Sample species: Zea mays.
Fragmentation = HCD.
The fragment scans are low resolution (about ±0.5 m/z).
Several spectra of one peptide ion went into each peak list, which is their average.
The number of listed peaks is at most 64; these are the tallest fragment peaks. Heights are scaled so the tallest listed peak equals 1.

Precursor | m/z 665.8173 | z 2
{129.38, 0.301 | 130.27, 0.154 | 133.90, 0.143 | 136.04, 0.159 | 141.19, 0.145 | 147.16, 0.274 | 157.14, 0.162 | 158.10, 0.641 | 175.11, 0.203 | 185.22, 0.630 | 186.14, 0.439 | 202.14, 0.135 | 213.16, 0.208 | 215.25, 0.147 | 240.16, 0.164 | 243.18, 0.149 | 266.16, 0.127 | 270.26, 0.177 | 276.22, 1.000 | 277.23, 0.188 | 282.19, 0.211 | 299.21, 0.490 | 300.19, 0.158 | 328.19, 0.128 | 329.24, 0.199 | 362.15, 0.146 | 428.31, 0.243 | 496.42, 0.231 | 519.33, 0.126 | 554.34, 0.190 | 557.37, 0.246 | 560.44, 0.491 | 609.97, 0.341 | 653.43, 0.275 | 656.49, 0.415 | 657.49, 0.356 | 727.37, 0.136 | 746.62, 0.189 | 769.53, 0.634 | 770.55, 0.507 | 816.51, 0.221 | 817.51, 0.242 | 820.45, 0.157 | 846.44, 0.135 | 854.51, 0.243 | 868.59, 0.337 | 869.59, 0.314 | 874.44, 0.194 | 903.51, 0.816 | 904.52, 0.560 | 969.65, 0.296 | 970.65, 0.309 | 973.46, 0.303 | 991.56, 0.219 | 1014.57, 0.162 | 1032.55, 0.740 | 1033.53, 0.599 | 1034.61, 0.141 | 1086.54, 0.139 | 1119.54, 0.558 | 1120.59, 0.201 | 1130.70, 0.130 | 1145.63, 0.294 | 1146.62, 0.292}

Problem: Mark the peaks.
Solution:
mz,ion
136.04,imm. Y
157.14,y1-H2O
158.10,a2
175.11,y1
276.22,y2
282.19,b3-NH3
299.21,b3
428.31,b4
554.34,y4
653.43,y5
816.51,y6
903.51,y7
904.52,y7 isotope
1014.57,y8-H2O
1032.55,y8
1033.53,y8 isotope
1145.63,y9

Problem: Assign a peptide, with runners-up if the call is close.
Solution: NALESYVYDTR (high, 99%)

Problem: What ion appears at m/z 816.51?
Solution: The ion y6 gives the peak at m/z 816.51; it corresponds to the last 6 residues (YVYDTR), charge 1+.

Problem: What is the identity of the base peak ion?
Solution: m/z 276.22 is labelled y2, which refers to the last 2 residues (TR), charge 1+.

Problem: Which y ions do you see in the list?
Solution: y1, y2, y4, y5, y6, y7, y8 and y9.

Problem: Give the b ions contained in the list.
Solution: b3 and b4.